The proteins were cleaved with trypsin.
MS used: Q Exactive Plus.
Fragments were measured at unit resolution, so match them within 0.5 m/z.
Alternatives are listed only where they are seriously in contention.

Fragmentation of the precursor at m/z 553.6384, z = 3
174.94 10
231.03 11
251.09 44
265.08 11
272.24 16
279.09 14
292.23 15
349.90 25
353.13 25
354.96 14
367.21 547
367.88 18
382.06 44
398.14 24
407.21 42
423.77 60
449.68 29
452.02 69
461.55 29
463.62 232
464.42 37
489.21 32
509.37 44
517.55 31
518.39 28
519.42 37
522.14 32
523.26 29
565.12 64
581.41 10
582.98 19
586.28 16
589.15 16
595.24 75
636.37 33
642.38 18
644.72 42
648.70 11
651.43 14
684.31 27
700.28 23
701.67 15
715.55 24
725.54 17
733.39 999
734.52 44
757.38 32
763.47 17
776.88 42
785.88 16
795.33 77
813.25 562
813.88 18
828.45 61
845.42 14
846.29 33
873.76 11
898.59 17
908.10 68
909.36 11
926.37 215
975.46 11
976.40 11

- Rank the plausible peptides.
  #1 EQIVITEIPFEVNK	99%

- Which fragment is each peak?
  733.39  y6
813.25  b7
367.21  y6²⁺
463.62  b8²⁺
926.37  b8
795.33  b7-H2O
595.24  y10²⁺
423.77  y7²⁺
734.52  y6 isotope
407.21  b7²⁺
644.72  y11²⁺
846.29  y7
489.21  y4
684.31  b6
353.13  b3-H2O

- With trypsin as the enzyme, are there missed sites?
  None present.

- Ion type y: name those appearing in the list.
  y4, y6, y7, y10 and y11.